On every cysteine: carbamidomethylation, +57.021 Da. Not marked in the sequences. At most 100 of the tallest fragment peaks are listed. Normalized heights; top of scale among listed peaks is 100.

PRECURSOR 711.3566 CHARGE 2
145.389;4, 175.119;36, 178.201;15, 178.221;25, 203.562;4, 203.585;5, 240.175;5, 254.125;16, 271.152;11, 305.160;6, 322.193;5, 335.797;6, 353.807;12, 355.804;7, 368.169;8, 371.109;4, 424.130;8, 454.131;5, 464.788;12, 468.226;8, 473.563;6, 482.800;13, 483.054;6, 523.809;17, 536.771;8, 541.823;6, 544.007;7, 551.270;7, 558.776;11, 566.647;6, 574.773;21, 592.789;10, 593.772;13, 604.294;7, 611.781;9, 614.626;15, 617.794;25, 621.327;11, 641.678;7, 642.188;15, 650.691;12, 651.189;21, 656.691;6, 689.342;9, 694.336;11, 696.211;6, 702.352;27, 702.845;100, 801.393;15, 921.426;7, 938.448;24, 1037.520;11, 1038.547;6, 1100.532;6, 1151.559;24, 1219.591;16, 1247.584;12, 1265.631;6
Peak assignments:
- 175.119: y_1 +R
- 322.193: y_2 +F
- 801.393: y_7
- 938.448: y_8 +H
- 1037.520: y_9 +V
- 1151.559: y_10 +N
- 271.152: b_2 +NR
- 621.327: b_5 +NVH
- 1100.532: b_10
- 1247.584: b_11 +F
- 305.160: y_2-NH3
- 921.426: y_8-NH3
- 254.125: b_2-NH3
- 368.169: b_3-NH3
- 604.294: b_5-NH3
- 468.226: b_9-H2O++
- 1219.591: a_11
- 702.352: precursor-H2O++
- 702.845: precursor-NH3++
Interpretation: NRNVHSGSTFFR
Match probability: 99%
Formula: C61H92N22O18
Theoretical neutral mass: 1420.6960 Da
Intensity explained: 47%
Bonds covered: 6 of 11
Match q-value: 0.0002
Residues whose order the peaks leave open: N1-R2, S6-F10

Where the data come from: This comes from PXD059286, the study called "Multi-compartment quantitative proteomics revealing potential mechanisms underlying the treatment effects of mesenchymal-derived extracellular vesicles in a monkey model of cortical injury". Sample species: Macaca mulatta. The sample: material: depleted plasma; health: cortical injury of primary motor cortex; time: 14 days after injury (before second infusion). The proteins underwent trypsin digestion. Which instrument and fragmentation? Orbitrap Fusion Lumos and HCD.